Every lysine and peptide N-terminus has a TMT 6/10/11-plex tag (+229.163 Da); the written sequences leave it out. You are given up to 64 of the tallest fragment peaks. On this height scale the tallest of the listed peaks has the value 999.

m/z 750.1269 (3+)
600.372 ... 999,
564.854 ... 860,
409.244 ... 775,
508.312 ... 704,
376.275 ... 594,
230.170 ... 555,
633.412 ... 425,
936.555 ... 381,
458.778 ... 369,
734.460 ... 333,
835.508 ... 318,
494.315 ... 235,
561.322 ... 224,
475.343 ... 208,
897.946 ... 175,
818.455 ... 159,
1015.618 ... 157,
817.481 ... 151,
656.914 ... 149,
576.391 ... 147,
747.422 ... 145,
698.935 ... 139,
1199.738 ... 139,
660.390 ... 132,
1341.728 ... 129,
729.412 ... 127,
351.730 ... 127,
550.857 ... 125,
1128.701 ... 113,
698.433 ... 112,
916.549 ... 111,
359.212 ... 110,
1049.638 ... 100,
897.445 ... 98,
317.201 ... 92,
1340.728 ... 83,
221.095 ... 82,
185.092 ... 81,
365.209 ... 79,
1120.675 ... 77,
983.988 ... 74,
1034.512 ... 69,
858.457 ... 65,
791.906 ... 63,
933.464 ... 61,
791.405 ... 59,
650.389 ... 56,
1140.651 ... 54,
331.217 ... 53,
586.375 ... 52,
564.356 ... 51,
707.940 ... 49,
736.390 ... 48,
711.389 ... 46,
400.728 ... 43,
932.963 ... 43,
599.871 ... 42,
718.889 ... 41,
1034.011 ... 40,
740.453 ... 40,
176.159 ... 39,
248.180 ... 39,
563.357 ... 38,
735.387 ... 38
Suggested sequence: KDDVVLAITTTGTVK [0.99]
Elemental formula: C92[13C]12H181N20[15N]3O30
Matched intensity: 72%
Backbone bonds with an ion: 13 of 14
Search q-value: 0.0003
Protein match: Rabconnectin-3B, isoform A (Rbcn-3B, Q9W543)
Location: 172-186
Neutral mass: 2247.359 Da
Order not fixed by the main ion series: K1-D2
Interpreted peaks: b7++ at 600.37 | b6++ at 564.85 | b3++ at 409.24 | b5++ at 508.31 | y1 at 376.28 | whole tag at 230.17 | y4 at 633.41 | y7 at 936.56 | b4++ at 458.78 | y5 at 734.46 | y6 at 835.51 | y2 at 475.34 | b5 at 1015.62 | b3 at 817.48 | b8++ at 656.91 | y3 at 576.39 | b9-H2O++ iso1 at 698.94 | b7 at 1199.74 | b2++ at 351.73 | b6 at 1128.70 | b9-H2O++ at 698.43 | b4 at 916.55 | y8 at 1049.64 | y9 at 1120.68 | y12-NH3++ at 707.94 | b3-NH3++ at 400.73

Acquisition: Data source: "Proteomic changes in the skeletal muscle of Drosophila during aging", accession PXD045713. The sample was obtained from Drosophila melanogaster. Sample details: run type: fraction series; strain: w1118; material: thorax (skeletal muscle), male; mixed conditions: age 1 week and 8 weeks; fraction: 3. enzyme=trypsin. For these measurements the instrument was Orbitrap Fusion and fragmentation was done by HCD.